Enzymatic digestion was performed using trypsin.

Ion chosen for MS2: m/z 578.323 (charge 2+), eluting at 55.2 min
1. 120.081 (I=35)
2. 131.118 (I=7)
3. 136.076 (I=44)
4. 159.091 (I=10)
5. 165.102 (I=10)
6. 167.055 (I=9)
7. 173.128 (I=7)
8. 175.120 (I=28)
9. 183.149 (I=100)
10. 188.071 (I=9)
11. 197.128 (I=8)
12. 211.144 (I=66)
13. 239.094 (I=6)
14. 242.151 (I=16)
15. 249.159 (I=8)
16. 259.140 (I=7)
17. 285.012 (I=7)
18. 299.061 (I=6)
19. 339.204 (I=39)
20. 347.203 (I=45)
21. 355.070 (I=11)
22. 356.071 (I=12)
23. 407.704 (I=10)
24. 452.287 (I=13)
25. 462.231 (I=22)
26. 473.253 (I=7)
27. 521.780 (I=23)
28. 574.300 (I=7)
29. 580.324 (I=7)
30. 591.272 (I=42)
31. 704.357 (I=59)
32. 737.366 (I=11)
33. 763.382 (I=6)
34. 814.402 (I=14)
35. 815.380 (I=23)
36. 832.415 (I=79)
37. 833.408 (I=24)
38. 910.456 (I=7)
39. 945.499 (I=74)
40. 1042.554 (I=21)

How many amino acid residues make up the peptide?
Its length is 10 residues.

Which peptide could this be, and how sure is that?
LPLQIEDATR
Estimated confidence: confident

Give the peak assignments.
175.120 y1 | 183.149 a2 | 211.144 b2 | 242.151 internal LQ | 259.140 y2-NH3 | 339.204 internal PLQ | 347.203 y3 | 407.704 y7-H2O²⁺ | 452.287 b4 | 462.231 y4 | 473.253 y8²⁺ | 521.780 y9²⁺ | 591.272 y5 | 704.357 y6 | 814.402 y7-H2O | 832.415 y7 | 945.499 y8 | 1042.554 y9

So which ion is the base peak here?
For m/z 183.149, the assignment is a2: the first 2 residues (LP), charge 1+, minus CO.